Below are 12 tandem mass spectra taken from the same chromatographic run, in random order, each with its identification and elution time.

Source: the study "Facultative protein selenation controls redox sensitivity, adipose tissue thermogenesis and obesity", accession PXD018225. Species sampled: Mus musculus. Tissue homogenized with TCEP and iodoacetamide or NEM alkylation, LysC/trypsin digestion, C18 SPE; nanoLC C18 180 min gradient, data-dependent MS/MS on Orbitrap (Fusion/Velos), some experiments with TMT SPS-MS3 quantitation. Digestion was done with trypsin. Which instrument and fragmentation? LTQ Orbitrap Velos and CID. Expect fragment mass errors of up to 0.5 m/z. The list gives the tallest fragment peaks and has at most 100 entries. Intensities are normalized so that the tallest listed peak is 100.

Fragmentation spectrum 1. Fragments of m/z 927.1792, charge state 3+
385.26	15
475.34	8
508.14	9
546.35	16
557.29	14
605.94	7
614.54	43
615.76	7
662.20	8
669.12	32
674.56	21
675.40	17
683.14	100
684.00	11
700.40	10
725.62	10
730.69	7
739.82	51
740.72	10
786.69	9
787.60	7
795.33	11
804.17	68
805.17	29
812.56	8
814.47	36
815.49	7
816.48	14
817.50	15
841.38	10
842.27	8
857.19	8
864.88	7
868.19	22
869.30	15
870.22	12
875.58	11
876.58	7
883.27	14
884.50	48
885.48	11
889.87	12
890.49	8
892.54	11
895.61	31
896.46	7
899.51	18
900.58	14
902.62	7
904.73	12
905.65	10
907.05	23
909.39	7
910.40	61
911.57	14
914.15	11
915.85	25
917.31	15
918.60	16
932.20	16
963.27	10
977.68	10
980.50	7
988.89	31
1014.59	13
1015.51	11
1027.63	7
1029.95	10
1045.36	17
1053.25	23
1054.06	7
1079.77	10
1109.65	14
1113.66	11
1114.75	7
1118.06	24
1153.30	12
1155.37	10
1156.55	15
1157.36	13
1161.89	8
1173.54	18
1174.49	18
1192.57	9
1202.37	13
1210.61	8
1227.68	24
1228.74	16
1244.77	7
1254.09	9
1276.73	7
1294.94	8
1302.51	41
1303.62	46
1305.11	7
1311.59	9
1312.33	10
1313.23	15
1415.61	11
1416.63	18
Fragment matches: 546.35 [y5]; 557.29 [b6++]; 614.54 [b7++]; 683.14 [b8++ or y18-H2O+++]; 739.82 [b9++]; 804.17 [b10++ or y7]; 814.47 [b3]; 815.49 [b3 13C]; 868.19 [b11++]; 883.27 [y15++]; 917.31 [y8]; 932.20 [b12++]; 988.89 [b13++]; 1014.59 [b5]; 1015.51 [b5 13C]; 1045.36 [y9]; 1053.25 [b14++]; 1113.66 [b6]; 1114.75 [b6 13C]; 1118.06 [b15++]; 1153.30 [b16++]; 1173.54 [y10]; 1210.61 [b7-NH3 or b17++]; 1227.68 [b7]; 1228.74 [b7 13C]; 1244.77 [b18-H2O++]; 1254.09 [b18++]; 1302.51 [y11]; 1303.62 [b19++]; 1415.61 [y12]
Suggested sequence: (tmt)-K(tmt)QVAEVNHLEQQLEEANSVR
Confidence: near certain
Other possibilities: none found
Recorded at 38.0 min

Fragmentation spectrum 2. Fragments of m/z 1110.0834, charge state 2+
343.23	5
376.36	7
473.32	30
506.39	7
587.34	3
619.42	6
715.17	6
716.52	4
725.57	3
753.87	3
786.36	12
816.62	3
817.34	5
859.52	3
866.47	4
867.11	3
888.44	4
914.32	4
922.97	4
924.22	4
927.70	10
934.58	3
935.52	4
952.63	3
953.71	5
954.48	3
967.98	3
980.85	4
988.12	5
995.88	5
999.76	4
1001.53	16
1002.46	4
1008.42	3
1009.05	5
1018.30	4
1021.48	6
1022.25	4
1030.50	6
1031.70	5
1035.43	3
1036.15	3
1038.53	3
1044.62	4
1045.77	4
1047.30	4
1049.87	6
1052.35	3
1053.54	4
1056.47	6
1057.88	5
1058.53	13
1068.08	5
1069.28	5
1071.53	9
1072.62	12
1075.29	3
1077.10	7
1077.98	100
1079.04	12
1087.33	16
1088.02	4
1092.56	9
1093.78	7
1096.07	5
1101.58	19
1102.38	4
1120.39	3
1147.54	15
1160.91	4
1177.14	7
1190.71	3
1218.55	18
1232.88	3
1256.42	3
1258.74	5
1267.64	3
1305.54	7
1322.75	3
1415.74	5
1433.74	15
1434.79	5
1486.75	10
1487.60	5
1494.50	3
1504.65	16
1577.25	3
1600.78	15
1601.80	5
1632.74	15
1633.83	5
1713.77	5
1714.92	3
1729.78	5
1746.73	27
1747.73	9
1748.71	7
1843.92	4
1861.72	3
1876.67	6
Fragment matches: 343.23 [b1]; 376.36 [y1]; 473.32 [y2]; 506.39 [b2]; 587.34 [y3]; 619.42 [b3]; 716.52 [b4-NH3]; 786.36 [y5]; 1001.53 [y7 or b6-NH3]; 1072.62 [y8]; 1147.54 [b7]; 1218.55 [b8]; 1258.74 [y10]; 1305.54 [b9]; 1415.74 [b10-H2O]; 1433.74 [b10]; 1434.79 [b10 13C]; 1486.75 [y11]; 1504.65 [b11]; 1600.78 [y12]; 1601.80 [y12 13C]; 1632.74 [b12]; 1633.83 [b12 13C]; 1713.77 [y13]; 1714.92 [y13 13C]; 1729.78 [b13-NH3]; 1746.73 [b13]; 1747.73 [b13 13C]; 1843.92 [b14]
Suggested sequence: (tmt)-LYLNC(nem)GEASQAQNPK(tmt)
Confidence: near certain
Other possibilities: none found
Recorded at 43.0 min

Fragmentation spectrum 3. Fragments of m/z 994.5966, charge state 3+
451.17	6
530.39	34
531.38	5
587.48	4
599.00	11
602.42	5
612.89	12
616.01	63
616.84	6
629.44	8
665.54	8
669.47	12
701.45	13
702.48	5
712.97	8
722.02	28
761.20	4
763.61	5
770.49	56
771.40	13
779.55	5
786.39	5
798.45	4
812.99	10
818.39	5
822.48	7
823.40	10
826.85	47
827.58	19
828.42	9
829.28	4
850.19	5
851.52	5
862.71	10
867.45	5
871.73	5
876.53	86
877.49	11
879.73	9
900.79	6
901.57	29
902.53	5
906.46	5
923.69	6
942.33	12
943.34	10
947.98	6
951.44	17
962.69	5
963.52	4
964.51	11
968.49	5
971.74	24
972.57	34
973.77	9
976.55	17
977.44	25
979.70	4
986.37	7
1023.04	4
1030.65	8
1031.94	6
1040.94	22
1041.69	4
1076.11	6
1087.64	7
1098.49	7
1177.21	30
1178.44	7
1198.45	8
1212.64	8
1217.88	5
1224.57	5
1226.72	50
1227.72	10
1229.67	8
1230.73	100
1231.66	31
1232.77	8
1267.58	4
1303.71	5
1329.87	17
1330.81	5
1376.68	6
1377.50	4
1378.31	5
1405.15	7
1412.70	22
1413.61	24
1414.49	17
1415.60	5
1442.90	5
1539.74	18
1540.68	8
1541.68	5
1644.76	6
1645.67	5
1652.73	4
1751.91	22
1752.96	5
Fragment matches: 530.39 [y3]; 531.38 [y3 13C]; 587.48 [b1]; 612.89 [b7++]; 616.01 [y7++]; 629.44 [y4]; 665.54 [y8++]; 669.47 [b8++]; 722.02 [y9++]; 770.49 [b10++]; 779.55 [y10++]; 786.39 [b3]; 823.40 [y11++]; 826.85 [b11++]; 876.53 [b12++]; 879.73 [y12++]; 901.57 [b4]; 902.53 [b4 13C]; 947.98 [y13++]; 976.55 [y14++]; 1030.65 [b5]; 1040.94 [y15++]; 1087.64 [b6]; 1177.21 [b15++]; 1224.57 [b7]; 1226.72 [b16++]; 1230.73 [y7]; 1231.66 [y7 13C]; 1303.71 [b18++]; 1329.87 [y8]; 1330.81 [y8 13C]; 1442.90 [y9]; 1539.74 [b10]; 1540.68 [b10 13C]; 1652.73 [b11]; 1751.91 [b12]; 1752.96 [b12 13C]
Suggested sequence: (tmt)-K(tmt)AQDEGHLSDIVPFK(tmt)VPGK(tmt)
Confidence: near certain
Other possibilities: none found
Recorded at 45.7 min

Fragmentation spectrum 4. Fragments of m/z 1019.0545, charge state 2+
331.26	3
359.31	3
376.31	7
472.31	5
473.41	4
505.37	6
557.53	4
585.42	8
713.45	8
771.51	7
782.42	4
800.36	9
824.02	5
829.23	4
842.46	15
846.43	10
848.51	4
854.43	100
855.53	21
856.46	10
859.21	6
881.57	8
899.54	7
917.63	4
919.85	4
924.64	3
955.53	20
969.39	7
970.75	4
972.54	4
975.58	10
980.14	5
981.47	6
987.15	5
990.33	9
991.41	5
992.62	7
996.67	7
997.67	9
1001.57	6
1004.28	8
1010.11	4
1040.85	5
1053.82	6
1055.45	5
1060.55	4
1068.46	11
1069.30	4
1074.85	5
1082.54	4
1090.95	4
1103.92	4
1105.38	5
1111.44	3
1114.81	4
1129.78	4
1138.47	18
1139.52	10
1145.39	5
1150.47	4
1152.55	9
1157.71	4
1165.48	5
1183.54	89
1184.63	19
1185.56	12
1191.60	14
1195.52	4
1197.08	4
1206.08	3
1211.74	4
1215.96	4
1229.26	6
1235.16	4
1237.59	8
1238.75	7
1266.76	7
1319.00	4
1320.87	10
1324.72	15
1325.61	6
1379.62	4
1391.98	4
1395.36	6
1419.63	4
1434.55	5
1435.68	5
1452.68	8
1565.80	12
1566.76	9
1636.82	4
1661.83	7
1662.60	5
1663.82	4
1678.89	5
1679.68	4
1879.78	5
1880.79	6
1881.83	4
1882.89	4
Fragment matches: 331.26 [a1]; 376.31 [y1]; 472.31 [b2]; 505.37 [y2]; 585.42 [b3]; 713.45 [b4]; 782.42 [b5-H2O]; 800.36 [b5]; 846.43 [y4]; 881.57 [b6-H2O]; 899.54 [b6]; 975.58 [y5]; 1010.11 [parent-H2O++]; 1138.47 [y6]; 1139.52 [y6 13C]; 1191.60 [b8]; 1237.59 [y7]; 1238.75 [y7 13C]; 1324.72 [y8]; 1325.61 [y8 13C]; 1419.63 [b9]; 1452.68 [y9]; 1565.80 [y10]; 1566.76 [y10 13C]; 1678.89 [y11]
Suggested sequence: (tmt)-EILQSVYEC(nem)IEK(tmt)
Confidence: near certain
Other possibilities: none found
Recorded at 108.5 min

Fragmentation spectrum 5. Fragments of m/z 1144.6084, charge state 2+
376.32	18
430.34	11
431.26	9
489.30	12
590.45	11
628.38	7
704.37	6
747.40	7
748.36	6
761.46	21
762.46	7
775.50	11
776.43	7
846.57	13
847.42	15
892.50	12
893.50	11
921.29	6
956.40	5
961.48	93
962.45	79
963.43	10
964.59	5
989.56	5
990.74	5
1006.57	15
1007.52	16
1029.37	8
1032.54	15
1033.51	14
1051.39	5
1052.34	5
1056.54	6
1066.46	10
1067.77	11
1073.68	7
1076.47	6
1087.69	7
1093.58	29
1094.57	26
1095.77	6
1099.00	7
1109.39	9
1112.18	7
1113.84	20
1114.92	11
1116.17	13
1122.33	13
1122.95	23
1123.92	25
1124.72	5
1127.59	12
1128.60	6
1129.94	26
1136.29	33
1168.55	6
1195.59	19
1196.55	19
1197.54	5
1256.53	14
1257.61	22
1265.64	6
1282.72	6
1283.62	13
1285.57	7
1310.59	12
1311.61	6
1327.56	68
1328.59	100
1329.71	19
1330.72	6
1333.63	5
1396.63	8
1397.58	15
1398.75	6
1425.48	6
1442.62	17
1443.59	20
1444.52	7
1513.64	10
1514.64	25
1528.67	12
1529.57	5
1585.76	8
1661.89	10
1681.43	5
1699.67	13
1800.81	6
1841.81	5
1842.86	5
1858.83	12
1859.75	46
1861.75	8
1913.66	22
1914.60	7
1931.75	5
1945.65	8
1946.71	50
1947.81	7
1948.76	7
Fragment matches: 376.32 [y1]; 430.34 [b2]; 489.30 [y2]; 590.45 [y3]; 628.38 [b4]; 704.37 [y4]; 747.40 [a5]; 761.46 [y5]; 762.46 [y5 13C]; 775.50 [b5]; 846.57 [b6]; 892.50 [y6]; 961.48 [b7]; 989.56 [y7-NH3]; 1006.57 [y7]; 1032.54 [b8]; 1076.47 [y8-NH3]; 1093.58 [y8]; 1195.59 [b9]; 1256.53 [y9]; 1265.64 [b10-NH3]; 1282.72 [b10]; 1310.59 [y10-NH3]; 1311.61 [y10-NH3 13C]; 1327.56 [y10]; 1396.63 [b11]; 1442.62 [y11]; 1513.64 [y12]; 1841.81 [y15-NH3]; 1842.86 [y15-NH3 13C]; 1858.83 [y15]
Suggested sequence: (tmt)-ISPTFADAYSNMGNTLK(tmt)
Confidence: near certain
Other possibilities: none found
Recorded at 73.5 min

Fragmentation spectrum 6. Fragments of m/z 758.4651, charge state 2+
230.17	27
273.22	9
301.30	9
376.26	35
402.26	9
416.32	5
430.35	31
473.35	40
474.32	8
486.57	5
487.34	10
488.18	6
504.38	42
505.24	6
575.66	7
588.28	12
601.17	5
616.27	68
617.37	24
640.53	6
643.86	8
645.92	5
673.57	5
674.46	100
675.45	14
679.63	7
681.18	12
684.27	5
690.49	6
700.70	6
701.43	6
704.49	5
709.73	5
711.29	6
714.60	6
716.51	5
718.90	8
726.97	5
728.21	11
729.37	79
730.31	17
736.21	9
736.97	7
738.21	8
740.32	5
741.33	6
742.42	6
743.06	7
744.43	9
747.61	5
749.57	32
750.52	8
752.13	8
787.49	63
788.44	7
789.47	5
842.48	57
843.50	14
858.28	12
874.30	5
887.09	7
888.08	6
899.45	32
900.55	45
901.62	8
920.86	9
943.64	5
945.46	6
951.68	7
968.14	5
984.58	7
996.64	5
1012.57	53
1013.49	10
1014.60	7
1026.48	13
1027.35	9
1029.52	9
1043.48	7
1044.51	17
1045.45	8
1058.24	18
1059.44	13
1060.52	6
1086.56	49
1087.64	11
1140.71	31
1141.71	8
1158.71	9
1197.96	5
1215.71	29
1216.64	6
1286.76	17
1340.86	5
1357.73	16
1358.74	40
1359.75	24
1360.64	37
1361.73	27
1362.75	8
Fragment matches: 273.22 [a1]; 301.30 [b1]; 376.26 [y1]; 402.26 [a2]; 430.35 [b2]; 487.34 [b3 or y2-NH3]; 504.38 [y2]; 505.24 [y2 13C]; 588.28 [a4]; 616.27 [b4]; 617.37 [y3]; 674.46 [y4]; 675.45 [y4 13C]; 711.29 [b5-H2O]; 729.37 [b5]; 730.31 [b5 13C]; 749.57 [parent-H2O++]; 787.49 [y5]; 788.44 [y5 13C]; 842.48 [b6]; 843.50 [b6 13C]; 899.45 [b7]; 900.55 [y6]; 901.62 [y6 13C]; 984.58 [a8]; 1012.57 [b8]; 1013.49 [b8 13C]; 1029.52 [y7]; 1086.56 [y8]; 1087.64 [y8 13C]; 1140.71 [b9]; 1141.71 [b9 13C]; 1215.71 [y9]; 1216.64 [y9 13C]
Suggested sequence: (tmt)-AEGEIIGIQK(tmt)
Confidence: near certain
Other possibilities: none found
Recorded at 33.0 min

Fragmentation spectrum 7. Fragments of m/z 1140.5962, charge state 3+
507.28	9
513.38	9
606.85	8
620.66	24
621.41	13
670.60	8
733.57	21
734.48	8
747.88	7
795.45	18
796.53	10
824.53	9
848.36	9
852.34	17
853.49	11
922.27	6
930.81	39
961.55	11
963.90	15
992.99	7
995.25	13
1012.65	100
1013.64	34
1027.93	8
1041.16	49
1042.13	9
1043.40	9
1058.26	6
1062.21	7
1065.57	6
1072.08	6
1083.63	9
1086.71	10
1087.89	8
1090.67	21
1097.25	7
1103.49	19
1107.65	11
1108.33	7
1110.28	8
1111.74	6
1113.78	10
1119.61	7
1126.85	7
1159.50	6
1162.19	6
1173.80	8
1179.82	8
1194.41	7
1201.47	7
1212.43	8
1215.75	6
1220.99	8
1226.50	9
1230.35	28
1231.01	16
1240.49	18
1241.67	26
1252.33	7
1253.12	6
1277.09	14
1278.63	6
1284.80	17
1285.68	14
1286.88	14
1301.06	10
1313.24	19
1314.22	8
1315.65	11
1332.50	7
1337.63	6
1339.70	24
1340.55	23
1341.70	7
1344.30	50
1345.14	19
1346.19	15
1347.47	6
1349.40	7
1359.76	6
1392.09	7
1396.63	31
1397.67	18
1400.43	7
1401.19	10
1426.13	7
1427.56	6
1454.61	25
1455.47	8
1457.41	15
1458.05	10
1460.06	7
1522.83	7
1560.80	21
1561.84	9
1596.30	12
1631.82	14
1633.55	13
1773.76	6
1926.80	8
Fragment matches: 507.28 [y2]; 513.38 [b3]; 670.60 [b12++]; 733.57 [y4]; 734.48 [y4 13C]; 795.45 [b6]; 796.53 [b6 13C]; 848.36 [y5]; 852.34 [b7]; 853.49 [b7 13C]; 930.81 [b18++]; 961.55 [y6]; 995.25 [b19++]; 1012.65 [y15++]; 1041.16 [y16++]; 1090.67 [y17++]; 1103.49 [b10]; 1173.80 [b21++]; 1230.35 [b22++]; 1240.49 [b11]; 1284.80 [y21++]; 1286.88 [b23++]; 1313.24 [y22++]; 1339.70 [b12]; 1340.55 [b12 13C]; 1344.30 [b24++]; 1396.63 [b13]; 1397.67 [b13 13C]; 1454.61 [y25++]; 1457.41 [b26++]; 1522.83 [b27++]; 1560.80 [y10]; 1561.84 [y10 13C]; 1926.80 [y14]
Suggested sequence: (tmt)-GPEGPQGPPGHVGPPGPDEC(nem)EILDIIMK(tmt)
Confidence: very likely
Other possibilities: none found
Recorded at 117.7 min

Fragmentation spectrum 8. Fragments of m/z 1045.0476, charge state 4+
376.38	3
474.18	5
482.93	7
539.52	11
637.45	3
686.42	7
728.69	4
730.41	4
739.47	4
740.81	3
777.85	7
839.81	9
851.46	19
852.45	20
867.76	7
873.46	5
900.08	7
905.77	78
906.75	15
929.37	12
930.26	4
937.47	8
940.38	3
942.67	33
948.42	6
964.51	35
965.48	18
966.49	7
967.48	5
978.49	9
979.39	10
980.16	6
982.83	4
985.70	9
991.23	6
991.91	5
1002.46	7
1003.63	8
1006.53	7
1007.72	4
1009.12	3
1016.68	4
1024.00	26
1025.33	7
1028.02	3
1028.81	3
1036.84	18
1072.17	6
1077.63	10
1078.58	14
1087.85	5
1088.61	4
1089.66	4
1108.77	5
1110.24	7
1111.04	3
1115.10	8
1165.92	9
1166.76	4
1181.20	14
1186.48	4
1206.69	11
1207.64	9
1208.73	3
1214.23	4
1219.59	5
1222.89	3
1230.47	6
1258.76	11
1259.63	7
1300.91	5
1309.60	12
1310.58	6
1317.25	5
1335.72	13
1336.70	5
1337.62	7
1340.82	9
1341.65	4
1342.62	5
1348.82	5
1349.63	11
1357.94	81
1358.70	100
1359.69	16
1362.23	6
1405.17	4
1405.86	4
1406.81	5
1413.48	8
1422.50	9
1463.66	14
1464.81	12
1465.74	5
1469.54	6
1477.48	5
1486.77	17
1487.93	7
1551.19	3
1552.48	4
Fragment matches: 376.38 [y1]; 539.52 [b7++ or y2]; 637.45 [b3]; 839.81 [y17+++]; 851.46 [b5]; 905.77 [y19+++]; 929.37 [y11++]; 964.51 [b6]; 965.48 [b6 13C]; 978.49 [y12++]; 1077.63 [b7]; 1108.77 [y14++]; 1165.92 [y15++]; 1181.20 [y26+++]; 1206.69 [b8]; 1207.64 [b8 13C]; 1258.76 [y17++]; 1309.60 [y18++]; 1335.72 [b9]; 1336.70 [b9 13C]; 1357.94 [y19++]; 1463.66 [b10]; 1464.81 [b10 13C]
Suggested sequence: (tmt)-YEDTLLLEEQPTGENEMVIMRPGNK(tmt)YEYK(tmt)
Confidence: near certain
Other possibilities: none found
Recorded at 71.6 min

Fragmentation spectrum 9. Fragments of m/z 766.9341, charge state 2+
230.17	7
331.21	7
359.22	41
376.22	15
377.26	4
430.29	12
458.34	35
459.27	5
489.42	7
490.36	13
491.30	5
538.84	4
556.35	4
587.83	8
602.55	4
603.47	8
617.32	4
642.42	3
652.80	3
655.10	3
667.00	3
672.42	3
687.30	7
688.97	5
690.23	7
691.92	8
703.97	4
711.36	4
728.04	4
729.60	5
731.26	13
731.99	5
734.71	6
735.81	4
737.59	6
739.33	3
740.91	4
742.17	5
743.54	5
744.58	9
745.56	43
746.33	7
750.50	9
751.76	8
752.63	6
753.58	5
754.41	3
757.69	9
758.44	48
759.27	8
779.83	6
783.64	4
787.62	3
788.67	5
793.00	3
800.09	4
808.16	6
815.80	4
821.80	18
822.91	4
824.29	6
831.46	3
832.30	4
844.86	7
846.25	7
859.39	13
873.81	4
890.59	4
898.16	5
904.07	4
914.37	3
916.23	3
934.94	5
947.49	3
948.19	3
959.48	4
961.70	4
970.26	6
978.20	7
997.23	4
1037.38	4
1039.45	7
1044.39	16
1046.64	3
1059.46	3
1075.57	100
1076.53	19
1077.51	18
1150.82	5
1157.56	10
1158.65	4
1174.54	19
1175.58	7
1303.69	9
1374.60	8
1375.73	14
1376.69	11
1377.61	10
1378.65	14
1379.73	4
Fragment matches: 331.21 [a1]; 359.22 [b1]; 376.22 [y1]; 377.26 [y1 13C]; 430.29 [a2]; 458.34 [b2]; 459.27 [b2 13C]; 489.42 [y2]; 587.83 [y7++]; 603.47 [y3]; 750.50 [y4]; 757.69 [parent-H2O++]; 1044.39 [b6]; 1075.57 [y6]; 1076.53 [y6 13C]; 1157.56 [b7]; 1158.65 [b7 13C]; 1174.54 [y7]; 1175.58 [y7 13C]
Suggested sequence: (tmt)-EVPC(nem)FNIK(tmt)
Confidence: near certain
Other possibilities: none found
Recorded at 65.4 min

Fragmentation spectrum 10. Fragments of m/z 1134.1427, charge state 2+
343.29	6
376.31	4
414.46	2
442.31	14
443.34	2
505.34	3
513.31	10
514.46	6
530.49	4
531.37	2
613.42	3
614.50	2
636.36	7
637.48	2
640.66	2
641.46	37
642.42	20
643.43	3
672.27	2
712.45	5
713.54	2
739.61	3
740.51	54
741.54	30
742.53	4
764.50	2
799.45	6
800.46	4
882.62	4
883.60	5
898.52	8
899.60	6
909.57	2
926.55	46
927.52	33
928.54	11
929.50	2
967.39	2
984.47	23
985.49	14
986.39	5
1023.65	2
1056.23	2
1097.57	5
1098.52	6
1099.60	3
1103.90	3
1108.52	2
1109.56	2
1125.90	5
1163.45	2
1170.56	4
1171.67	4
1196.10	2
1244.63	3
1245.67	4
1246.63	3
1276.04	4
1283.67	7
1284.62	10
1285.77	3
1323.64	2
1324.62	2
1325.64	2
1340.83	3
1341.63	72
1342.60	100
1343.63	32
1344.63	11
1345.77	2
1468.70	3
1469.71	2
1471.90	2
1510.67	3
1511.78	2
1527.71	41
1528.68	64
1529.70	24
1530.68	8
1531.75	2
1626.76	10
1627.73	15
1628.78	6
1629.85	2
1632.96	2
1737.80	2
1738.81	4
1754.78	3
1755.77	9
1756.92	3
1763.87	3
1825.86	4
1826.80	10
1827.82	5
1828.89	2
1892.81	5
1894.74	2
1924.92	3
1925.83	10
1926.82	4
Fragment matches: 343.29 [b1]; 376.31 [y1]; 442.31 [b2]; 443.34 [b2 13C]; 505.34 [y2]; 513.31 [b3]; 613.42 [a4]; 636.36 [y3]; 637.48 [y3 13C]; 641.46 [b4]; 642.42 [b4 13C]; 712.45 [a5]; 740.51 [b5]; 741.54 [b5 13C]; 764.50 [y10++]; 799.45 [y4]; 800.46 [y4 13C]; 898.52 [a6]; 926.55 [b6]; 984.47 [y6]; 985.49 [y6 13C]; 1023.65 [b7]; 1097.57 [y7]; 1170.56 [b8]; 1244.63 [y8]; 1283.67 [b9]; 1340.83 [b10]; 1341.63 [y9]; 1468.70 [b11]; 1469.71 [b11 13C]; 1510.67 [y10-NH3]; 1511.78 [y10-NH3 13C]; 1527.71 [y10]; 1626.76 [y11]; 1825.86 [y13]; 1924.92 [y14]
Suggested sequence: (tmt)-IVAQVWPFLGQYMEK(tmt)
Confidence: near certain
Other possibilities: none found
Recorded at 141.1 min

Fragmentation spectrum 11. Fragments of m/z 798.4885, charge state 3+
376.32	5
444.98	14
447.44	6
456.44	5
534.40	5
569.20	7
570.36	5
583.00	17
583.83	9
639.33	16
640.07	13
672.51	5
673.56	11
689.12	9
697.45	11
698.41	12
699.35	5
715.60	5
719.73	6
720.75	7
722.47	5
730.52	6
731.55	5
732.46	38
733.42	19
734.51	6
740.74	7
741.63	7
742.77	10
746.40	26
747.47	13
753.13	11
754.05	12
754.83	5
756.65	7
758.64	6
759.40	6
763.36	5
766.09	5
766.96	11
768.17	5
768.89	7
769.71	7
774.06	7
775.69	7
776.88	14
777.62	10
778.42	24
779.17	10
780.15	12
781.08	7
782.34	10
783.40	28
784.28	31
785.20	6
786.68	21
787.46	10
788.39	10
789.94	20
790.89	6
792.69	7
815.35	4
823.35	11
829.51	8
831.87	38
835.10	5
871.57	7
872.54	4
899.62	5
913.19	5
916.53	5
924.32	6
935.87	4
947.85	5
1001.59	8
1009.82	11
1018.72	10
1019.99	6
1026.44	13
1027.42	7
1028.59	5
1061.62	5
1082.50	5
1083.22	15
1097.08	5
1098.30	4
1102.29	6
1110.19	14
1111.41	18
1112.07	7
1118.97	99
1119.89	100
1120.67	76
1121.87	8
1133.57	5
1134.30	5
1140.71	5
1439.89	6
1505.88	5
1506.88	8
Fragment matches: 376.32 [y1]; 444.98 [y6++]; 447.44 [y2]; 583.00 [b6++]; 639.33 [b7++]; 672.51 [a2]; 673.56 [b14+++]; 689.12 [b8++]; 732.46 [y5]; 733.42 [y5 13C]; 783.40 [y12++]; 829.51 [b3]; 831.87 [b10++]; 1001.59 [b5]; 1009.82 [b14++]; 1026.44 [y14++]; 1505.88 [b9]
Suggested sequence: (tmt)-LK(tmt)ETAYIVERPSTAK(tmt)
Confidence: near certain
Other possibilities: none found
Recorded at 27.7 min

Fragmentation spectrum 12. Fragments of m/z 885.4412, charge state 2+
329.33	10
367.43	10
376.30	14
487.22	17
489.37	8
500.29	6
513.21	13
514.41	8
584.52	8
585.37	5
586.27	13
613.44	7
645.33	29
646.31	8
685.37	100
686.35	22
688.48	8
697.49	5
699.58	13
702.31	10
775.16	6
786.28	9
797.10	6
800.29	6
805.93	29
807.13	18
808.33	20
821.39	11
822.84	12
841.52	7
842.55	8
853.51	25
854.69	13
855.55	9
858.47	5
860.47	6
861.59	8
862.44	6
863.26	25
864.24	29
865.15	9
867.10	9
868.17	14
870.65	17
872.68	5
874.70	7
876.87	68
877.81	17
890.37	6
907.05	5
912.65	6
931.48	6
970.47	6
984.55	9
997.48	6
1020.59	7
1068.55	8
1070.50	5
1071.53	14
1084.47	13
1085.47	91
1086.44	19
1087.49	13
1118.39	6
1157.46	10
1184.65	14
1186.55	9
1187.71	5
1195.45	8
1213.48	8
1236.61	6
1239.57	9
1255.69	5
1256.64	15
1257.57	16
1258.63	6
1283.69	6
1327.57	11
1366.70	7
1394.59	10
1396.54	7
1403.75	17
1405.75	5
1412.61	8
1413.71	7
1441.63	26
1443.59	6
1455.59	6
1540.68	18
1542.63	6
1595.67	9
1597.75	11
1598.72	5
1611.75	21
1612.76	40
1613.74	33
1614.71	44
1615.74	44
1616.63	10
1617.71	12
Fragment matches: 329.33 [b1 or y3]; 500.29 [b3]; 513.21 [y5]; 613.44 [b4]; 685.37 [y7]; 686.35 [y7 13C]; 800.29 [y8]; 841.52 [b5]; 876.87 [parent-H2O++]; 970.47 [b6]; 1068.55 [b7-NH3]; 1085.47 [b7]; 1086.44 [b7 13C]; 1157.46 [y10]; 1186.55 [b8]; 1187.71 [b8 13C]; 1239.57 [b9-H2O]; 1257.57 [b9]; 1258.63 [b9 13C]; 1327.57 [y12]; 1441.63 [y13 or b11]; 1595.67 [b13]
Suggested sequence: (tmt)-VNGLC(nem)EDTAPSPGR
Confidence: near certain
Other possibilities: none found
Recorded at 29.0 min